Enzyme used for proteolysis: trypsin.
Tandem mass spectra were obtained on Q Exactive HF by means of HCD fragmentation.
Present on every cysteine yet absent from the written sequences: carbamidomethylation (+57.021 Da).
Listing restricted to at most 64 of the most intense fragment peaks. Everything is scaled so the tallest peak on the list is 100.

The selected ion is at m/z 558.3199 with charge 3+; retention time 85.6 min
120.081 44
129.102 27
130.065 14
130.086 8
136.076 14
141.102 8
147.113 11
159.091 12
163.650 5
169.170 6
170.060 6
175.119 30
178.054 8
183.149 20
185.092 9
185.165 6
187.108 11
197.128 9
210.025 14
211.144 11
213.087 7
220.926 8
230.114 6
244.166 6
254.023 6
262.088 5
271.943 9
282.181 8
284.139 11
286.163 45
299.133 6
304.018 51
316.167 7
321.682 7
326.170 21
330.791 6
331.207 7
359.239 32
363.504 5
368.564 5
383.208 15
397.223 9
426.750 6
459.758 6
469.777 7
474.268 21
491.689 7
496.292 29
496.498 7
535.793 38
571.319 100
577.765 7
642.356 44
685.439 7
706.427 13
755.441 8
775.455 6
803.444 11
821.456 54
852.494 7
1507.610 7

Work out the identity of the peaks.
175.12: y1 +R | 359.24: y3 +LA | 474.27: y4 +D | 571.32: y5 +P | 286.16: y5++ | 642.36: y6 +A | 321.68: y6++ | 755.44: y7 +L | 852.49: y8 +P | 426.75: y8++ | 197.13: b2 +VP | 383.21: b3 +W | 496.29: b4 +I | 706.43: b6 +PL | 821.46: b7 +D | 803.44: b7-H2O | 183.15: int IP-CO | 185.09: int DP-CO | 211.14: int IP | 213.09: int DP | 282.18: int PLA | 284.14: int PW | 326.17: int PLD | 397.22: int PWI | 159.09: imm W

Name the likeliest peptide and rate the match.
VPWIPLDPLAPDLAR
Est. probability: 99%
Could also be: -

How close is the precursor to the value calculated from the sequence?
Referenced to the computed m/z of 558.3189, the error is +1.8 ppm.